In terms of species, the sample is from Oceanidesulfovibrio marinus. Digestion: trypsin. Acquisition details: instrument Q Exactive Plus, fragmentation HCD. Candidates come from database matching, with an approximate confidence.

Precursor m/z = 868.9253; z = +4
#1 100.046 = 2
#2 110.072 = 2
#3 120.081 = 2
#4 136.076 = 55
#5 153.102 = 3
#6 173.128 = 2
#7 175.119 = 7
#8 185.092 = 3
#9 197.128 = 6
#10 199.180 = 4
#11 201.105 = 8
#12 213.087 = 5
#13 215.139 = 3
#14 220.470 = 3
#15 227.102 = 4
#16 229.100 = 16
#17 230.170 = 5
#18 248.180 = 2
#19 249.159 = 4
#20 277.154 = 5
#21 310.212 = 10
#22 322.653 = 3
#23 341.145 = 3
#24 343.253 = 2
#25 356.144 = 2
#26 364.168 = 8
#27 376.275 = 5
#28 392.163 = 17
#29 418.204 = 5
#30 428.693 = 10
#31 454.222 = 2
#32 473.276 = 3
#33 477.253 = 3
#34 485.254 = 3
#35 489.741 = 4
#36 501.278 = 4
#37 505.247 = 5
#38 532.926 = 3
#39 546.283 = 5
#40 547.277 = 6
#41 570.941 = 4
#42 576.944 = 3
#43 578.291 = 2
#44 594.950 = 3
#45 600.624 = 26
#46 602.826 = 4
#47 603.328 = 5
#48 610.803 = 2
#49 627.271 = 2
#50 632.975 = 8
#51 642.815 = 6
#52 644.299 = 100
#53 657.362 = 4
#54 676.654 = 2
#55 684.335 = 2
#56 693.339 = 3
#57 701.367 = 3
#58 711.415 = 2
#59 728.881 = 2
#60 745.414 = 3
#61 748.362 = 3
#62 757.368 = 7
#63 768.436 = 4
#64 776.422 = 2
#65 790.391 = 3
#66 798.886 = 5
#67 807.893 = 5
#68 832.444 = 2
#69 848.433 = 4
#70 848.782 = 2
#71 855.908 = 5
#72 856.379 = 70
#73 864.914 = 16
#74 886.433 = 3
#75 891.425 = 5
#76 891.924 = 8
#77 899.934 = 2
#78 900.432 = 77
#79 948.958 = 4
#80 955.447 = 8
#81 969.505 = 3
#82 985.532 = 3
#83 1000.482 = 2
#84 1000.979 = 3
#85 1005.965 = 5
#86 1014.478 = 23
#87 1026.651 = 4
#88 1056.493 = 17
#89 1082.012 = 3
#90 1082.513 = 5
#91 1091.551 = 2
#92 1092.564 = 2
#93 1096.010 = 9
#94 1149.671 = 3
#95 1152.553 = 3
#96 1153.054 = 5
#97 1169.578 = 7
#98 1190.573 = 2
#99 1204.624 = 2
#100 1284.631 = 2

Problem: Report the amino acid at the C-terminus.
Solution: Arginine, R.

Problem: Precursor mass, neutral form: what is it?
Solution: 3471.672 Da, i.e. (m/z − 1.00728) × 4.

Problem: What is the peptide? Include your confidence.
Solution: (tmt)-LAAMESHWETQTNAPMYLITVPDPENER (very high)

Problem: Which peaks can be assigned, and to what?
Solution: 175.12 (y1); 418.20 (y3); 644.30 (y5); 322.65 (y5++); 856.38 (y7); 428.69 (y7++); 955.45 (y8); 1056.49 (y9); 1169.58 (y10); 343.25 (b1); 745.41 (b5); 832.44 (b6); 969.51 (b7); 485.25 (b7++); 578.29 (b8++); 1284.63 (b9); 642.82 (b9++); 693.34 (b10++); 757.37 (b11++); 807.89 (b12++); 864.91 (b13++); 900.43 (b14++); 948.96 (b15++); 1014.48 (b16++); 1096.01 (b17++); 1152.55 (b18++); 627.27 (y5-NH3); 684.34 (b10-H2O++); 748.36 (b11-H2O++); 798.89 (b12-H2O++); 855.91 (b13-H2O++); 891.43 (b14-H2O++); 891.92 (b14-NH3++); 1005.97 (b16-NH3++); 185.09 (int. PD-CO); 197.13 (int. VP); 201.11 (int. PM-CO); 213.09 (int. PD); 215.14 (int. IT); 227.10 (int. PE); 229.10 (int. PM); 249.16 (int. YL-CO); 277.15 (int. YL); 341.15 (int. PEN); 392.16 (int. PMY); 505.25 (int. PMYL); 110.07 (immonium H); 136.08 (immonium Y); 230.17 (whole tag); 1153.05 (b18++ M+1)

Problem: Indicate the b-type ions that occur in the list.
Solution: b1, b5, b6, b7, b8, b9, b10, b11, b12, b13, b14, b15, b16, b17 and b18.

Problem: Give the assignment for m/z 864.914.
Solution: m/z 864.914 is b13++: the first 13 residues (LAAMESHWETQTN), charge 2+.